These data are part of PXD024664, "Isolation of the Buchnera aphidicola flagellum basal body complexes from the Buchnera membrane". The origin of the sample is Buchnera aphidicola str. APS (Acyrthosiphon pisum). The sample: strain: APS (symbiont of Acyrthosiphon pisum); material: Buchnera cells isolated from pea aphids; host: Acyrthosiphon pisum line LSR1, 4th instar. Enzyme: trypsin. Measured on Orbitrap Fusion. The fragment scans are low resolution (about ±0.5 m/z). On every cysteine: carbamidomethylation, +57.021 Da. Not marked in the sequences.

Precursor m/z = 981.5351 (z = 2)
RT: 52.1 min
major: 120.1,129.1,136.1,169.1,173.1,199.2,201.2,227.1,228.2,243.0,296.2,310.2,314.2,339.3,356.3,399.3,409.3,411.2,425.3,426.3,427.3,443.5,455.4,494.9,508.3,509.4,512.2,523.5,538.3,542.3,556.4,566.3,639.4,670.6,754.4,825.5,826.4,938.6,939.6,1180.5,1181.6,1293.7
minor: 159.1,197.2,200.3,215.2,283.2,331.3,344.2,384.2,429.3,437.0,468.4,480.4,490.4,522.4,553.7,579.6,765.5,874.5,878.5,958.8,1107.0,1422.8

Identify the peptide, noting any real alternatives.
LLSILEINQLADMPTYK
Probability: 99%

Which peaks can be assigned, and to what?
{"129.1": "y1-18", "136.1": "imm Y", "199.2": "a2", "227.1": "b2", "296.2": "b3-18", "310.2": "y2", "314.2": "b3", "399.3": "a4", "409.3": "b4-18", "411.2": "y3", "427.3": "b4", "490.4": "y4-18", "508.3": "y4", "509.4": "y4 isotope", "522.4": "b5-18", "639.4": "y5", "754.4": "y6", "825.5": "y7", "826.4": "y7 isotope", "878.5": "b8-18", "938.6": "y8", "1180.5": "y10", "1181.6": "y10 isotope", "1293.7": "y11", "1422.8": "y12"}

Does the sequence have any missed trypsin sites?
No.

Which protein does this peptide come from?
Large ribosomal subunit protein uL10 (rplJ, P57148), residues 117 to 133.